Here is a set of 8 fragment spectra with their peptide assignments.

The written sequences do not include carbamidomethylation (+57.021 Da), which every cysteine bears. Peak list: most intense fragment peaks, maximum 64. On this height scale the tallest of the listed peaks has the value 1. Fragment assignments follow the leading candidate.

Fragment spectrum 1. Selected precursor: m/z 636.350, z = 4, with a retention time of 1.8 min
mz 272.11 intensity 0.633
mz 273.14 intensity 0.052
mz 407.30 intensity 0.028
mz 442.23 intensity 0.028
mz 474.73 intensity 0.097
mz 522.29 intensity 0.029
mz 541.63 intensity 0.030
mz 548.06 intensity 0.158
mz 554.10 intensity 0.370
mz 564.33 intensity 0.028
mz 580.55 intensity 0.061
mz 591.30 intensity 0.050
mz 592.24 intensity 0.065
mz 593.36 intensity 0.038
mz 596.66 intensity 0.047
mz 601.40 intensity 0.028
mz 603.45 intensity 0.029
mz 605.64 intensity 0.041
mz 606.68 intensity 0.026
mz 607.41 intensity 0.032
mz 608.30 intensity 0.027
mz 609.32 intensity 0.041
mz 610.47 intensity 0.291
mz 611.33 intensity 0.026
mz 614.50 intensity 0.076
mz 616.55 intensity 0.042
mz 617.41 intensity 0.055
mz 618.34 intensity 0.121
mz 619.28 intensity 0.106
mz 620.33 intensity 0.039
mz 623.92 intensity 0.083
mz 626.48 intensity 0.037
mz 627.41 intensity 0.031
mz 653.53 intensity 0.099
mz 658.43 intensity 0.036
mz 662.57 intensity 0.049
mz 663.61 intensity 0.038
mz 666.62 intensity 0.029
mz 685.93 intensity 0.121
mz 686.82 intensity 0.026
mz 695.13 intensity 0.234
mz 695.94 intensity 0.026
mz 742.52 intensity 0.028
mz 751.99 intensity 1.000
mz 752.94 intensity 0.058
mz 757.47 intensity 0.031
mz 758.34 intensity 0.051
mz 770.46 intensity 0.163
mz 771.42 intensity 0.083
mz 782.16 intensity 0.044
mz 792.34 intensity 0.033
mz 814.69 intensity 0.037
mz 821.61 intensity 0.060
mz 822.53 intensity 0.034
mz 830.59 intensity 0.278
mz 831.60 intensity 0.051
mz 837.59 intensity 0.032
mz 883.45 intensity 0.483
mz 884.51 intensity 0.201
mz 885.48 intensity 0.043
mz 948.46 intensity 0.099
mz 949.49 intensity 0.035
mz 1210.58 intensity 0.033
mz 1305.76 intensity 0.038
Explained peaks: y2 272.11, y15-18^3+ 548.06, y15^3+ 554.10, y11^2+ 610.47, b12-18^2+ 653.53, b12^2+ 662.57, b7 770.46, b7 13C 771.42, y14^2+ 782.16, y15^2+ 830.59, b8 883.45, b8 13C 884.51, y8-18 948.46, b11 1210.58
Leading candidate: LPLFDLAIPTELPGVDTHILDPR
Confidence: 0.90

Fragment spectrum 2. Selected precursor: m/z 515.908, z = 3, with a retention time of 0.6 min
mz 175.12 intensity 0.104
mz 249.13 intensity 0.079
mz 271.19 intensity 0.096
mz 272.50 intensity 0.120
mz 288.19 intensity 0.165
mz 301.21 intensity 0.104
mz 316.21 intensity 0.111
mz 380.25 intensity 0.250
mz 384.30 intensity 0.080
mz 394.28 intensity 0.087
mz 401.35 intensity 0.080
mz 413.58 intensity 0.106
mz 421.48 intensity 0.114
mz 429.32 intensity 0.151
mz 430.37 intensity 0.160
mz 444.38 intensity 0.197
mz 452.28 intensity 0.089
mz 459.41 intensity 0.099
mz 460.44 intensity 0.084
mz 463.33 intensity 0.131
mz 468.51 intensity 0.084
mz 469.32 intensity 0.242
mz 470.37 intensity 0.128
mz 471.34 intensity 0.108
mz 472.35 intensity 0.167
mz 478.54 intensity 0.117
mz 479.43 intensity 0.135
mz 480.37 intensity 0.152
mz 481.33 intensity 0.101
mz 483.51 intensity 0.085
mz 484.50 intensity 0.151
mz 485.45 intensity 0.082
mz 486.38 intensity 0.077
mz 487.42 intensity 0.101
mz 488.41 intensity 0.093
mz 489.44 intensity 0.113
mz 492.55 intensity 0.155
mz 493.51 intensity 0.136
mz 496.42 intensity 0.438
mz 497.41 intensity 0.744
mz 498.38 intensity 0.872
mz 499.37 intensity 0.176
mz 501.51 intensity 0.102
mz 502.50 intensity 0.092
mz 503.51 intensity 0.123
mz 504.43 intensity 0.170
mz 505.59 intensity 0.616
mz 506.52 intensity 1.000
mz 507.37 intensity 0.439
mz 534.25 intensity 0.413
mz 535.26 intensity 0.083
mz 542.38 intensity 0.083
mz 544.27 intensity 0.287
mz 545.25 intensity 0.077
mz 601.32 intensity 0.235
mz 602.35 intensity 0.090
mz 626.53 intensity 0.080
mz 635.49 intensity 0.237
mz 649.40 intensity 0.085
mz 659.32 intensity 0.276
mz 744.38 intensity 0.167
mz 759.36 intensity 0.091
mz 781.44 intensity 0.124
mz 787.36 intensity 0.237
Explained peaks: a2 249.13, b7^2+ 380.25, y7^2+ 394.28, b8^2+ 444.38, b4 463.33, y9^2+ 506.52, b5 534.25, b5 13C 535.26, y10^2+ 542.38, y5 544.27, y5 13C 545.25, y12^2+ 635.49, y6 659.32, b7 759.36, y7 787.36
Leading candidate: YLADAPQQDPEGNK
Confidence: 0.90

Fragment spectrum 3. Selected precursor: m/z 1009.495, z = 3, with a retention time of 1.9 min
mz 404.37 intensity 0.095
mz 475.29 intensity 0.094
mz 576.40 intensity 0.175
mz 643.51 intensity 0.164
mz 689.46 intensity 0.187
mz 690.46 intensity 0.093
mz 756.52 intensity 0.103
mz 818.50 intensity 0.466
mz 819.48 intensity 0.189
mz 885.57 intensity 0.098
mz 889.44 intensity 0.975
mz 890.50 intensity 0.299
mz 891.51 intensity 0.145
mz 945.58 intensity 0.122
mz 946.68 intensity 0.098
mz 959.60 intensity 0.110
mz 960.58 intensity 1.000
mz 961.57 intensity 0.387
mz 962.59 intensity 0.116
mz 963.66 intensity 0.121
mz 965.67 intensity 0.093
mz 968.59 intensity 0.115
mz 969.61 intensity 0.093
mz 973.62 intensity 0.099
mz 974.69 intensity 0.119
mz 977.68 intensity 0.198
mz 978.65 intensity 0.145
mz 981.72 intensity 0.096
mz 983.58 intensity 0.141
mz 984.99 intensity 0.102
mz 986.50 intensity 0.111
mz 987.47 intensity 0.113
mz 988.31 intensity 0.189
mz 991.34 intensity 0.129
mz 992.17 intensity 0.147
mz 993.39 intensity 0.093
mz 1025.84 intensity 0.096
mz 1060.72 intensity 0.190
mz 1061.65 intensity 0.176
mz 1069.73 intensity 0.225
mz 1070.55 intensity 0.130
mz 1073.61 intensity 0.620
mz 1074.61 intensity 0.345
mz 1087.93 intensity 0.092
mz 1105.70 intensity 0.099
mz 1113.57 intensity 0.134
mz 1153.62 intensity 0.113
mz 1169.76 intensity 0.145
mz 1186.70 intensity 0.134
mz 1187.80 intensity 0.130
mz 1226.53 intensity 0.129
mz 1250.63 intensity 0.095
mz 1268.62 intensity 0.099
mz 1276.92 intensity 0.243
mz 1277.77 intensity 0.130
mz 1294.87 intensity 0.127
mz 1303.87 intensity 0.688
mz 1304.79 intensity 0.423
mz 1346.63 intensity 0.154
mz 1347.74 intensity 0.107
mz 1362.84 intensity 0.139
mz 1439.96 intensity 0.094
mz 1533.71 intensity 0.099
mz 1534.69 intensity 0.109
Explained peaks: y4 404.37, y5 475.29, y6 576.40, y7 689.46, y7 13C 690.46, y8 818.50, y8 13C 819.48, y9 889.44, y9 13C 890.50, y10 960.58, y10 13C 961.57, b17-18^2+ 968.59, b17^2+ 977.68, b19-18^2+ 1060.72, b19^2+ 1069.73, y11 1073.61, y11 13C 1074.61, b21^2+ or y12-17 1169.76, y12 1186.70, b11 1250.63, b23^2+ 1276.92, y24-18^2+ 1294.87, y24^2+ 1303.87, y13 1346.63, y13 13C 1347.74, b14 1533.71, b14 13C 1534.69
Leading candidate: FDGTPWSTDKDGIIM[Oxidation]CLLAAEITAVTGK
Confidence: 0.99

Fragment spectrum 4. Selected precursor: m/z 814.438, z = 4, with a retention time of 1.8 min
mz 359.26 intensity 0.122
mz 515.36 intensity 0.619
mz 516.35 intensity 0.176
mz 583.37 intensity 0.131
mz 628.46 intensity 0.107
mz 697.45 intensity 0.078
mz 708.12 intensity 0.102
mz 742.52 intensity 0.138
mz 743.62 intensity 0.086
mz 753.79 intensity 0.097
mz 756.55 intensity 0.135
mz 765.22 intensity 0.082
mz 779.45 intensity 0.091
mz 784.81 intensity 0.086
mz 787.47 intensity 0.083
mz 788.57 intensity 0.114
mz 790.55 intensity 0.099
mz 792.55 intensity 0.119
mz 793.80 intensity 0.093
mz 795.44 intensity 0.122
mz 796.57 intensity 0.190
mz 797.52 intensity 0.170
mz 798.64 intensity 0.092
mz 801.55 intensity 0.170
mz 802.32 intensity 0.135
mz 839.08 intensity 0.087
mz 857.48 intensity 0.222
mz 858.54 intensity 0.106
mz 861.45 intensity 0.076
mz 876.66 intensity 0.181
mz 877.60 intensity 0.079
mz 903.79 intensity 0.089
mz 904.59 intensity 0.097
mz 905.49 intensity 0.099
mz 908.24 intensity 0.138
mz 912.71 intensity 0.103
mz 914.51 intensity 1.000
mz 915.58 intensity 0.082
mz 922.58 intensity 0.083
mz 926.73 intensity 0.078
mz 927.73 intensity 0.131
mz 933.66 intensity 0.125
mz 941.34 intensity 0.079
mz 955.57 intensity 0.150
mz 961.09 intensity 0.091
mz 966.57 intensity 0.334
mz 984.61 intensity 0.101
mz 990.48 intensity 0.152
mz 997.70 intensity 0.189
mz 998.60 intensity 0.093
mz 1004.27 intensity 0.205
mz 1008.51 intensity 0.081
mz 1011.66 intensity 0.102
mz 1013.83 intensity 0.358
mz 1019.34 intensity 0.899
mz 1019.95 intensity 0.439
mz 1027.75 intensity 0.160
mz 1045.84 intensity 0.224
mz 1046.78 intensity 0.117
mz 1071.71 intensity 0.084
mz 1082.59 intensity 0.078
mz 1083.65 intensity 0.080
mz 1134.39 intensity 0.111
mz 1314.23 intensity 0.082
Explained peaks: y3 359.26, y5 515.36, y5 13C 516.35, b11^2+ or b6-17 583.37, y6 628.46, y20^3+ 697.45, y7 742.52, y7 13C 743.62, y15^2+ 784.81, y8 857.48, y8 13C 858.54, b17^2+ 912.71, b26^3+ 914.51, b18^2+ 941.34, b28^3+ or y27^3+ 966.57, y28^3+ 990.48, y29^3+ 1019.34, y20^2+ 1045.84, b25^2+ 1314.23
Leading candidate: AQSAQNLHNNSPIVLVHGLFGSLDNLGVLAR
Confidence: 0.99

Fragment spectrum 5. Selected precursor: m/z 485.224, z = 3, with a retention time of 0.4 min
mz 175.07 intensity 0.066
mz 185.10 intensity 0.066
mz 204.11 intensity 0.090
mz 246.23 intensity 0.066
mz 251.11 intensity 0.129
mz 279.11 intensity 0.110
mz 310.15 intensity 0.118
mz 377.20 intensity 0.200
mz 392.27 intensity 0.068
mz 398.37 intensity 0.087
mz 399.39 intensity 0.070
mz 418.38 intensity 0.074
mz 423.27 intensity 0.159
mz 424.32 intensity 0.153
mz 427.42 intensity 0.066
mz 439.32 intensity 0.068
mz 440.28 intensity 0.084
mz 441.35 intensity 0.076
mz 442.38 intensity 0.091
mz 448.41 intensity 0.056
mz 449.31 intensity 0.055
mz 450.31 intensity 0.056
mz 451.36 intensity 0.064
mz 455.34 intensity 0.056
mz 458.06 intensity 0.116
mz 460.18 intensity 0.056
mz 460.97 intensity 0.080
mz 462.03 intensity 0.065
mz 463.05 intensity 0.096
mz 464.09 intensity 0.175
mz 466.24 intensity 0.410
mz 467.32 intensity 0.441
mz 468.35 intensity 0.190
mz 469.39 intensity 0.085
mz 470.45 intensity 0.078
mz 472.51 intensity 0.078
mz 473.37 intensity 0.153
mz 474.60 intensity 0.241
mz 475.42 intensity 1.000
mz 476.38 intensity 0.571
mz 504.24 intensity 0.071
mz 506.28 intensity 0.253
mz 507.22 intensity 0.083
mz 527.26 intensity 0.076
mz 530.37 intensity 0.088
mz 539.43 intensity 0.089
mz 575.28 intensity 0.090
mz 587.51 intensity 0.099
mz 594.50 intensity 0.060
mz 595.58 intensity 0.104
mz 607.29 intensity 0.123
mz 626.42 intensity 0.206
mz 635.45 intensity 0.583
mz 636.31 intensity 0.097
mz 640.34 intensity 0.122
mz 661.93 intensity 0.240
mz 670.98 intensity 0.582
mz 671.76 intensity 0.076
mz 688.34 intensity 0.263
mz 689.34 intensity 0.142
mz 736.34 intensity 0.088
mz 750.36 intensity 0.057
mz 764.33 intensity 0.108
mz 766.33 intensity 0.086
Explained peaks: y1 175.07, b2 185.10, y2 246.23, y3 377.20, y7^2+ or b4 442.38, b8^2+ 474.60, y4 506.28, y4 13C 507.22, b9-18^2+ 530.37, b9^2+ 539.43, y5 607.29, y10^2+ 635.45, b11^2+ 640.34, y11^2+ 670.98, y6 736.34
Leading candidate: IAKEEM[Oxidation]ETEMAR
Confidence: 0.99

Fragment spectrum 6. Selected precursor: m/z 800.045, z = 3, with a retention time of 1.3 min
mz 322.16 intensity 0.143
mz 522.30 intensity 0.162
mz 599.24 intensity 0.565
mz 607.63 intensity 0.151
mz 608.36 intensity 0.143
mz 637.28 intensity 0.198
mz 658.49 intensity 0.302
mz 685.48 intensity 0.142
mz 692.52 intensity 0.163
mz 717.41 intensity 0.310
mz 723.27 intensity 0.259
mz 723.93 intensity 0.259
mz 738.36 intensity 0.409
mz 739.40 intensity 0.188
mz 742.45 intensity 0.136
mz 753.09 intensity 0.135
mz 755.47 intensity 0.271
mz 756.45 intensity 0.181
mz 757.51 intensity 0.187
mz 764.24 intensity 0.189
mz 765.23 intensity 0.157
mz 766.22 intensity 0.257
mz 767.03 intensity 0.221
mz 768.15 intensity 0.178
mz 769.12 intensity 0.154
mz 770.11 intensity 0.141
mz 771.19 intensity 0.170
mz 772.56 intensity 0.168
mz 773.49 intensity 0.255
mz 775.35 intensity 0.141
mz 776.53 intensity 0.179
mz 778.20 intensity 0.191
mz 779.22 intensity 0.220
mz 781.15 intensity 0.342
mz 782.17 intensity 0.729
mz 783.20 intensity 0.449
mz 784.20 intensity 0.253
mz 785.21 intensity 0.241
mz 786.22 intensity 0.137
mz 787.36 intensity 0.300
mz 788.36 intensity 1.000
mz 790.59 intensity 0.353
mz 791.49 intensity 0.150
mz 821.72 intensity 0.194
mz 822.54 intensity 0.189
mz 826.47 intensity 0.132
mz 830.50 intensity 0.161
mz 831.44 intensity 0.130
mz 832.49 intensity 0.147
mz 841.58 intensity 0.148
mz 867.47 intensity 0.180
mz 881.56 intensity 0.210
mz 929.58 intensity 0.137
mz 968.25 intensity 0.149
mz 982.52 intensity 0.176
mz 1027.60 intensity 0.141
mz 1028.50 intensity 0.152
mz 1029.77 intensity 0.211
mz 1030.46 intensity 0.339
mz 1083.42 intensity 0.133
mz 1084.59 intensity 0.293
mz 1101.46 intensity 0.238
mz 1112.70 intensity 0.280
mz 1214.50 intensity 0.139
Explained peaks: y2 322.16, y4 522.30, y5 637.28, b12^2+ 658.49, b6 717.41, y6 738.36, y6 13C 739.40, y13^2+ 742.45, b14-18^2+ 757.51, y15^2+ 841.58, y7 867.47, b16^2+ 881.56, b18^2+ 982.52, b9 1030.46, y9 1083.42, b10 1101.46, b20^2+ 1112.70, b11 1214.50
Leading candidate: VIIM[Oxidation]DEPTDALTDTETDSLFR
Confidence: 0.99

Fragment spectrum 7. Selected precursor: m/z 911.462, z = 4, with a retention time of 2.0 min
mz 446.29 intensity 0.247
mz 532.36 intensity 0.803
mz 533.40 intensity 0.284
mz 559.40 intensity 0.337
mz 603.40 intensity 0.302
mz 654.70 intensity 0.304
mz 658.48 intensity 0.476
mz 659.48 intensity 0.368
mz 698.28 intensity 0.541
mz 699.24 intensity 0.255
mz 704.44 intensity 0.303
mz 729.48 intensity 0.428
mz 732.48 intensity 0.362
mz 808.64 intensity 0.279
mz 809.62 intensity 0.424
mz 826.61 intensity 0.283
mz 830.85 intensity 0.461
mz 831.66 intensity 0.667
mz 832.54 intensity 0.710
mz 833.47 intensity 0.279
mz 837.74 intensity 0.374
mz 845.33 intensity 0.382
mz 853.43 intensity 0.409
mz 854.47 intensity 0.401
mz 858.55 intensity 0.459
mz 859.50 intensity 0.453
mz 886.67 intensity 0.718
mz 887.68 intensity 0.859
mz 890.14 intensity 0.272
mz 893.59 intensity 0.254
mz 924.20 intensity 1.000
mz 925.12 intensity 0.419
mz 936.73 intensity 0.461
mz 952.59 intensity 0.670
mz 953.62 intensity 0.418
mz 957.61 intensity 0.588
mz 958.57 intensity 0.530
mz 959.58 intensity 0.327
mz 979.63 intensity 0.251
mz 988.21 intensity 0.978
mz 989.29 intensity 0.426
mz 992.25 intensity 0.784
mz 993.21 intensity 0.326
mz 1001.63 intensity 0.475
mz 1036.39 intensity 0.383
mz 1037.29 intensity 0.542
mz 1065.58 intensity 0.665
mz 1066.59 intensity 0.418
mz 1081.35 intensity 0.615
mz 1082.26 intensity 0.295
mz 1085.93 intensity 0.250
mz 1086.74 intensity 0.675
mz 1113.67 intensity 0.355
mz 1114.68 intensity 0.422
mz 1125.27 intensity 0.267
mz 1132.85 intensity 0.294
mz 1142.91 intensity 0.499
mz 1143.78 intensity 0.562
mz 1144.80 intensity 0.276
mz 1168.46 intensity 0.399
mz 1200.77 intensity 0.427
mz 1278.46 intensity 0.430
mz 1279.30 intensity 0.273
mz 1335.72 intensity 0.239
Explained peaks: y5 532.36, y5 13C 533.40, y6 603.40, y7 704.44, y8 832.54, y8 13C 833.47, b8 853.43, b16-18^2+ 890.14, y16^2+ 924.20, b9 952.59, b9 13C 953.62, y17^2+ 988.21, b17^2+ 992.25, b10 1065.58, b10 13C 1066.59, y18^2+ 1081.35, b20^2+ 1132.85, y20^2+ 1168.46
Leading candidate: VLPENTQAVINESSWQWPAIFTWLQTAGNVSR
Confidence: 0.90

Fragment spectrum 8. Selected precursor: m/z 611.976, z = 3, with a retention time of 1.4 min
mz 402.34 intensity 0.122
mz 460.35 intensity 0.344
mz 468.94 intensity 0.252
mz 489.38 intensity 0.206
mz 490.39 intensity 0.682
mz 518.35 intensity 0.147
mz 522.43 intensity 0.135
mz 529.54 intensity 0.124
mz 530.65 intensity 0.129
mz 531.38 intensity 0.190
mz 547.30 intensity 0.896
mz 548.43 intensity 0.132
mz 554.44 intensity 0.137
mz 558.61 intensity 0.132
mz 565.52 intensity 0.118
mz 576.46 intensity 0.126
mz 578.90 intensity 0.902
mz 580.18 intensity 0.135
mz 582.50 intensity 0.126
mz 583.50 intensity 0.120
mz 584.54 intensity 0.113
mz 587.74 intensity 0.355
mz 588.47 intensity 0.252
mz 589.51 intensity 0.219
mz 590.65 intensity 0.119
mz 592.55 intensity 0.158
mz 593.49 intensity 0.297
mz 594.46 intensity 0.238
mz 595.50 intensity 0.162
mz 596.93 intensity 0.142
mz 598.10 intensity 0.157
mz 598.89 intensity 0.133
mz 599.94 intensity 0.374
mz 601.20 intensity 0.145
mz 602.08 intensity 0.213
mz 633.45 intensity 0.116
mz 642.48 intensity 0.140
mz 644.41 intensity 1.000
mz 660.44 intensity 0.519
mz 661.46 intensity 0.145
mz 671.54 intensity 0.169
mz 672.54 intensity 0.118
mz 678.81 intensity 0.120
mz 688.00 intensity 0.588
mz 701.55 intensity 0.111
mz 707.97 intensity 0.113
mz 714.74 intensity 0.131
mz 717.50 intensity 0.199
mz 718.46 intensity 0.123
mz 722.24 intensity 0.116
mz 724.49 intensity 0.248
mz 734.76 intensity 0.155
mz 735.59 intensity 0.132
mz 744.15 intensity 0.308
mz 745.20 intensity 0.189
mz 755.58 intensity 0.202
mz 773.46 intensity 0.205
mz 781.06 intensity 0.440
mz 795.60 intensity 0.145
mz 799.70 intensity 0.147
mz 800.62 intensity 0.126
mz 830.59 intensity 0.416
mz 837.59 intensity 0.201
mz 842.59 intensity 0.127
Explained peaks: y4 460.35, b9^2+ 531.38, y5 547.30, y5 13C 548.43, b10-18^2+ 578.90, b10^2+ 587.74, b11^2+ 644.41, y6 660.44, y6 13C 661.46, b12^2+ 688.00, y7 773.46, b14^2+ 781.06, b15^2+ 830.59
Leading candidate: APEEQEYLTLLSDAVR
Confidence: 0.90

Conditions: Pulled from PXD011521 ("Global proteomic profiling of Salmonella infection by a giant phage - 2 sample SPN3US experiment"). The proteins were cleaved with trypsin. Instrument = LTQ Orbitrap Velos. Low-resolution MS/MS; allow 0.5 m/z on fragment masses.